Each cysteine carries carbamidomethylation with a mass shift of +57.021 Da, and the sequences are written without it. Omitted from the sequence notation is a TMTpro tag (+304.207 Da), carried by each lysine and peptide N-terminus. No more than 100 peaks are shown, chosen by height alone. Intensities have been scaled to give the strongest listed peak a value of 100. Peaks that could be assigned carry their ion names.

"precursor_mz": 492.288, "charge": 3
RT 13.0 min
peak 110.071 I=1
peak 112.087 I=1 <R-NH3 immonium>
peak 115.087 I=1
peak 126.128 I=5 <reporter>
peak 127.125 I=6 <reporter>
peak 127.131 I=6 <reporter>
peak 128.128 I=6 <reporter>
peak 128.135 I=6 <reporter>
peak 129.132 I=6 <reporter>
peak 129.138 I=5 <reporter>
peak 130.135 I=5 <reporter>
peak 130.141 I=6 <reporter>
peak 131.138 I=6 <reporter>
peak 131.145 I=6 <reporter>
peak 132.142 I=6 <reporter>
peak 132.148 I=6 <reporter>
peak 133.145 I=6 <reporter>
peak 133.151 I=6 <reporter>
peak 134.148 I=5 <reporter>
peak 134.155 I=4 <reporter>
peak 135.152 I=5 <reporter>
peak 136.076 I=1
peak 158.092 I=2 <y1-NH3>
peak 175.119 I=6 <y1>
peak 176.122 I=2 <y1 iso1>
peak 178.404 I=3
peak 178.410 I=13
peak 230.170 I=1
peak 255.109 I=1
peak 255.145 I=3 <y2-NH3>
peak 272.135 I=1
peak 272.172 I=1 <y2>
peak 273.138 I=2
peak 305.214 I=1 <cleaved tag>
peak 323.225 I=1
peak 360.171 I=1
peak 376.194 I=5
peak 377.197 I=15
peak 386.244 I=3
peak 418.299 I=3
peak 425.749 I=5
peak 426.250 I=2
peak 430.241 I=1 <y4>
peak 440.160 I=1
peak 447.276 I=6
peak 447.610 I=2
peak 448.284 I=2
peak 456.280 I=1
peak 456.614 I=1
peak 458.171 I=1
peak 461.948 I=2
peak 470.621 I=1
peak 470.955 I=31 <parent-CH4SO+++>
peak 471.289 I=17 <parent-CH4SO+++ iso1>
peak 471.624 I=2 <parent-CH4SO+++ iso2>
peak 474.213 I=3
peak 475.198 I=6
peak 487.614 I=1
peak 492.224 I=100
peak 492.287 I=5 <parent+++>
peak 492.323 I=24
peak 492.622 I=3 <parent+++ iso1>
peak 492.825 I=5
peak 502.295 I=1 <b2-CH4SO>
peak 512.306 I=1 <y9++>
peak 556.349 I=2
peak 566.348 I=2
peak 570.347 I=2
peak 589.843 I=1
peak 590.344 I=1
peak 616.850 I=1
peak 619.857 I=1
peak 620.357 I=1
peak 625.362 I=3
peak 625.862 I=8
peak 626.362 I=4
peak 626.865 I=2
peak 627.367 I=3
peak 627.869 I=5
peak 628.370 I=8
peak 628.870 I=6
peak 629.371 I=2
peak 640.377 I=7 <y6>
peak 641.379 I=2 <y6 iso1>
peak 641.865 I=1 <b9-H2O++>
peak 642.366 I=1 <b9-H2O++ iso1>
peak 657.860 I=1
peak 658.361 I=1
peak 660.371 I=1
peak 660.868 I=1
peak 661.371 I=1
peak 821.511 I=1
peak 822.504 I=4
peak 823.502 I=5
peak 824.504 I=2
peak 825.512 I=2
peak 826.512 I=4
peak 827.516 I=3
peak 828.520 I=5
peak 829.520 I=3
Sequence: M[Oxidation]NLRPLGTPR
Estimated confidence: 0.90
Modified residues: oxidation on M1
Elemental formula: C57[13C]7H112N18[15N]2O17S
Calculated monoisotopic mass: 1473.8411 Da
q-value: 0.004
From protein: DIS3-like exonuclease 2 (DIS3L2, Q8IYB7)
Protein's organism: Homo sapiens

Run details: Sample: Homo sapiens. Experimental condition: strain: HCT116; material: cell lysate; extract: soluble fraction after 48-58 °C heat gradient; multiplexed treatments: water control, O-acetyl-ADP-ribose, ADP-ribose, nicotinamide, NAD, AMP (1 mM each). The protease used was trypsin. The mass spectrometer used was Orbitrap Fusion Lumos, with HCD as the fragmentation method.